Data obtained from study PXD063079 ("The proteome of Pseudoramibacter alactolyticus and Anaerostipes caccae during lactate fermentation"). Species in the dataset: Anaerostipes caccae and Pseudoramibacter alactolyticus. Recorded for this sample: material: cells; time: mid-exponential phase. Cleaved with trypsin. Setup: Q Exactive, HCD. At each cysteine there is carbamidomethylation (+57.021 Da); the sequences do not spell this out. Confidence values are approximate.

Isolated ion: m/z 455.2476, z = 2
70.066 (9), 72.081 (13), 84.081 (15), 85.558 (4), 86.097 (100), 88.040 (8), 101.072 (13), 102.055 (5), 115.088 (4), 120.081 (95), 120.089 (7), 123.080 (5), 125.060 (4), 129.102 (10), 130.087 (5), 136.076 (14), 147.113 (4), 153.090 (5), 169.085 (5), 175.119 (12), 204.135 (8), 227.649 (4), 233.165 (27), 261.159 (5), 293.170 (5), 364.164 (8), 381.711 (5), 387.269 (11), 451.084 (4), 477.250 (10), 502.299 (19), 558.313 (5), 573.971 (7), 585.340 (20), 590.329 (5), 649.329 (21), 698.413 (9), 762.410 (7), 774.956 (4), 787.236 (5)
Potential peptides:
1. FLM(+15.99)DVLR, 99%
Mods: oxidation on M3; Elemental formula: C41H68N10O11S; Calculated mass: 908.4790 Da; Backbone bonds with an ion: 5 of 6; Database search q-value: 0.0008; Protein: Beta sliding clamp (dnaN, B0MGR3); Location: 323-329; Organism: Anaerostipes caccae; Neutral mass: 908.481 Da
Fragment matches: 175.119 y1+, 387.269 y3+, 502.299 y4+, 649.329 y5+, 762.410 y6+, 381.711 y6++, 261.159 b2+, 698.413 y6-CH4SO+, 233.165 a2+, 72.081 Imm-V, 86.097 Imm-L/I, 88.040 Imm-D, 120.081 Imm-F